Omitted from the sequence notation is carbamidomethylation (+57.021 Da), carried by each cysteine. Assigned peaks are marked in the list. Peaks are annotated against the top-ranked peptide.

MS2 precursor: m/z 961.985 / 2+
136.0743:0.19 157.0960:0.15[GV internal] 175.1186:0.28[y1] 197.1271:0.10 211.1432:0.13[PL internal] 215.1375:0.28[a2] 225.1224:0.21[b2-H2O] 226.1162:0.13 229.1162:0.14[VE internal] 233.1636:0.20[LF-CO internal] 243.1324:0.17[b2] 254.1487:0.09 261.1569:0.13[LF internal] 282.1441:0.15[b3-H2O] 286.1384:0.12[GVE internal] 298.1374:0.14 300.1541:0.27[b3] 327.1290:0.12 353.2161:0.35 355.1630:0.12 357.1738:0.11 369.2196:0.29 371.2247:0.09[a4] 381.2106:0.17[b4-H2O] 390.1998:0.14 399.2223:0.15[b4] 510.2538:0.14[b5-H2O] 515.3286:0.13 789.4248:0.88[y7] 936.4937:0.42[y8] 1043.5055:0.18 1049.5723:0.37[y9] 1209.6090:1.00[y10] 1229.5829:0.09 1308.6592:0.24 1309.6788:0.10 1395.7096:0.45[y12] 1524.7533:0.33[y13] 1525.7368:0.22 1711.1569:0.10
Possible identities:
1. EIGVESVCLFPLTTAMR, 99%
Monoisotopic mass: 1921.9642 Da; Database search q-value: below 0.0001; From protein: Sigma-54 dependent transcriptional regulator (NITMOv2_0015, A0A0K2G6I8); Taxon: Nitrospira moscoviensis; Precursor neutral mass: 1921.955 Da; Residues whose order the peaks leave open: E1-I2, S6-V7, P11-M16

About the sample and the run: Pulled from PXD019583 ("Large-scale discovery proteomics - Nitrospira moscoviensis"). The sample is from Nitrospira moscoviensis. Protease used: trypsin. Data acquired on Q Exactive.